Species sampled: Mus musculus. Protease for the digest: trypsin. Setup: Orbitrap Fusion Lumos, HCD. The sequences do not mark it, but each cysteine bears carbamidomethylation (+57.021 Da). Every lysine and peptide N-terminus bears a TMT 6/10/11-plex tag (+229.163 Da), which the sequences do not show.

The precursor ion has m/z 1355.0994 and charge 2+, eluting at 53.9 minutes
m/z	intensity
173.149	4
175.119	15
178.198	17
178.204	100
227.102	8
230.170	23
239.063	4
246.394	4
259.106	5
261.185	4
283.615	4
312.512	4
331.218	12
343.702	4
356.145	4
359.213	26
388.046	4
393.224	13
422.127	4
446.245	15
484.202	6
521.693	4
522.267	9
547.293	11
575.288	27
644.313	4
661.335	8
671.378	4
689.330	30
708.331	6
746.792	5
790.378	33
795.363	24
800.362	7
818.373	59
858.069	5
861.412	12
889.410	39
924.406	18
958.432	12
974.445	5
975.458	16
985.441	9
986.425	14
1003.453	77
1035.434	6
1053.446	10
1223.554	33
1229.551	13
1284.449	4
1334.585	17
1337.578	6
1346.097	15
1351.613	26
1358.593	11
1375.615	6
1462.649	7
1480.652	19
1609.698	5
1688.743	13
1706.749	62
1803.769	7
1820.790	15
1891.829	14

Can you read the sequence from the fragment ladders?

Precursor: m/z 1355.0994; charge: 2+; neutral mass: 2708.184 Da.

y series | from C-terminus | start H2O + H+ (19.018):
y1 175.119: +156.101 = R
y3 393.224: +218.105 = a gap that could be A + F
y4 522.267: +129.043 = E
y? 708.331: +186.064 = a gap that could be W, or A + D, or E + G
y? 795.363: +87.032 = S
y? 924.406: +129.043 = E
y? 1053.446: +129.040 = E
y? 1223.554: +170.108 = a gap that could be A + V, or G + L/I
y? 1351.613: +128.059 = Q
y? 1480.652: +129.039 = E
y? 1609.698: +129.046 = E
y? 1706.749: +97.051 = P
y? 1820.790: +114.041 = N
y? 1891.829: +71.039 = A
Step from the final y ion to the whole peptide (MH+): 817.36 = a gap of unknown composition

The b series goes from the N-terminus, and its starting value is a proton (1.007):
b1 359.213: +358.206 = E with the terminal +229.16
b2 446.245: +87.032 = S
b3 575.288: +129.043 = E
b4 689.330: +114.042 = N
b5 818.373: +129.043 = E
b6 889.410: +71.037 = A
b7 1003.453: +114.043 = N
b9 1229.551: +226.098 = a gap that could be E + P
b10 1358.593: +129.042 = E

Putting the steps together: ESENEANPEEQ[170.108 Da]EES[186.064 Da]E[218.105 Da]R. This is not a full sequence.

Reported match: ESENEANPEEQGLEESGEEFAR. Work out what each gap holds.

GL accounts for the 170.108 gap (calc. 170.106).
GE accounts for the 186.064 gap (calc. 186.064).
FA accounts for the 218.105 gap (calc. 218.106).
Whole peptide: calculated 2708.189 Da, measured 2708.184.

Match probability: 0.99
Fragment annotation:
1003.453  b7
1706.749  y15
818.373  b5
889.410  b6
1223.554  y11
790.378  a5
689.330  b4
575.288  b3
1351.613  y12
359.213  b1
795.363  y7
230.170  whole tag
1480.652  y13
924.406  y8
1334.585  y12-17
975.458  a7
446.245  b2
1820.790  y16
175.119  y1
1346.097  precursor-18^2
1891.829  y17
986.425  b7-17
1229.551  b9
1688.743  y15-18
393.224  y3
861.412  a6
331.218  a1
1358.593  b10
547.293  a3
1053.446  y9
985.441  b7-18
522.267  y4
661.335  a4
227.102  PE internal
1462.649  y13-18
1803.769  y16-17
800.362  b5-18
708.331  y6
1035.434  y9-18
484.202  PEEQ internal
1609.698  y14
356.145  PEE internal